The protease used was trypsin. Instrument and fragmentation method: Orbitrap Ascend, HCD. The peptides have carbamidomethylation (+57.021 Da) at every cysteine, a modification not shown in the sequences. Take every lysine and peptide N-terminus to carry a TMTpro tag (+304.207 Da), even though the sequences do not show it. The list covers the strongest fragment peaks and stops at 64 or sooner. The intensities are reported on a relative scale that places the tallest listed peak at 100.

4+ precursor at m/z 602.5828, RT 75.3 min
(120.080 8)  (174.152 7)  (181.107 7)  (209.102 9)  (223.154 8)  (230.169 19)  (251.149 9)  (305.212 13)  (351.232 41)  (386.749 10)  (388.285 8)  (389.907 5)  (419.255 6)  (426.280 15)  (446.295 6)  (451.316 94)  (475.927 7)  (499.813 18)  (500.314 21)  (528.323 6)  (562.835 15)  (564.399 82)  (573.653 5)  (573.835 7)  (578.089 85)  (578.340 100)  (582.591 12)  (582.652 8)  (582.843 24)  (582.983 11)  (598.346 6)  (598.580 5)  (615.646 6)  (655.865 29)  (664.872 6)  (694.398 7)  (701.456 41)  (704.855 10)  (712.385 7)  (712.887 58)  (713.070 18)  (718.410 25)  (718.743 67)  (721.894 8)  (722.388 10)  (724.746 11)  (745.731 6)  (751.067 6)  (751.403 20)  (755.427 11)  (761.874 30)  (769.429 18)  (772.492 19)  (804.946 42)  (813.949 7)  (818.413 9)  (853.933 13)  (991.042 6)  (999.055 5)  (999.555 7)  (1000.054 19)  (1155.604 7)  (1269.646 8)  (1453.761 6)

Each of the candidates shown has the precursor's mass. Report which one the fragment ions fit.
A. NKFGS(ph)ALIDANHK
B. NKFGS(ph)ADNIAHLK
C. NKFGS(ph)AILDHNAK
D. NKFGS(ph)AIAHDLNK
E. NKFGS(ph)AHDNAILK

Pick B, NKFGS(ph)ADNIAHLK. Tally of matched b and y ions: 5 for A, 15 for B, 5 for C, 5 for D and 6 for E.

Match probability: 0.99
Matched peaks:
ion	m/z
immonium F	120.08
internal-AH-CO	181.11
internal-AH	209.10
internal-HL-CO	223.15
internal-HL	251.15
whole tag	305.21
y3(2+)	351.23
y4(2+)	386.75
b1	419.26
b2(2+)	426.28
y1	451.32
b3(2+)	499.81
y6(2+)	500.31
b4(2+)	528.32
b5-H3PO4(2+)	562.84
y2	564.40
parent-H3PO4(4+)	578.09
parent-H3PO4(4+) M+1	578.34
b7-H3PO4(2+)	655.87
y3	701.46
b7(2+)	704.86
b8-H3PO4(2+)	712.89
b8(2+)	761.87
b9-H3PO4(2+)	769.43
y4	772.49
b10-H3PO4(2+)	804.95
b9(2+)	818.41
b10(2+)	853.93